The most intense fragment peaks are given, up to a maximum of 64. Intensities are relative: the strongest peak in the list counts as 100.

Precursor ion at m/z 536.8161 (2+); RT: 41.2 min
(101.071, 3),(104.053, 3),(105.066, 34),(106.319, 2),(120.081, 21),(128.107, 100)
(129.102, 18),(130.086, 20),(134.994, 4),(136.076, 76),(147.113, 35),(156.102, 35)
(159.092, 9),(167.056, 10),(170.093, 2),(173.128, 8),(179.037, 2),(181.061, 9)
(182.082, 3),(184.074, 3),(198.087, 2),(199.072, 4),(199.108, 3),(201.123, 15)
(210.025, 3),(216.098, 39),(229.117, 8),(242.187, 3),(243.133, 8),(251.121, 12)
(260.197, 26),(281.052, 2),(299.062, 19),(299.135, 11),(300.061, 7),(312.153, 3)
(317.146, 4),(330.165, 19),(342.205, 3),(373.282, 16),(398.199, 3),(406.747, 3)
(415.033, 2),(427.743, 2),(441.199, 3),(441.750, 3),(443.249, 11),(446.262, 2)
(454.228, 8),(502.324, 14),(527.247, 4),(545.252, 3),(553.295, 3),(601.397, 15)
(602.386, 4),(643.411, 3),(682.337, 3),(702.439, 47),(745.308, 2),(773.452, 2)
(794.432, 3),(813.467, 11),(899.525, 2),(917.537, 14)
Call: [+42.0106]-ISQTVEILK
Conf.: 0.99
Chemical formula: C48H85N11O16
Error: +0.1 ppm
Matched intensity: 65%
Source protein: Septin-5 (SEPTIN5, Q99719)
Protein positions: 82-90
Protein's organism: Homo sapiens
Order taken from the database: none
Identified fragments: 128.107 a1; 702.439 y6; 216.098 int(SQ); 156.102 b1; 147.113 y1; 260.197 y2; 130.086 y1-NH3; 330.165 int(TVE); 129.102 y1-H2O; 373.282 y3; 201.123 int(TV); 601.397 y5; 502.324 y4; 917.537 y8; 813.467 y7-NH3; 299.135 int(SQT-H2O); 443.249 int(TVEI); 243.133 b2; 173.128 int(TV-CO); 229.117 int(VE); 454.228 b4-H2O; 317.146 int(SQT); 342.205 int(VEI); 406.747 y7-H2O(2+); 682.337 b6-H2O; 101.071 immonium Q; 553.295 b5-H2O; 242.187 y2-H2O; 899.525 y8-H2O; 198.087 int(SQ-H2O)

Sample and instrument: Species: Homo sapiens. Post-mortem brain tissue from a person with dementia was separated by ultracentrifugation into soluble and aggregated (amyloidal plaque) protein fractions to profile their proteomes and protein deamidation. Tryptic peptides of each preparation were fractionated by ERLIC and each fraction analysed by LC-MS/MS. The peptides result from digestion with trypsin. Fragmentation | HCD.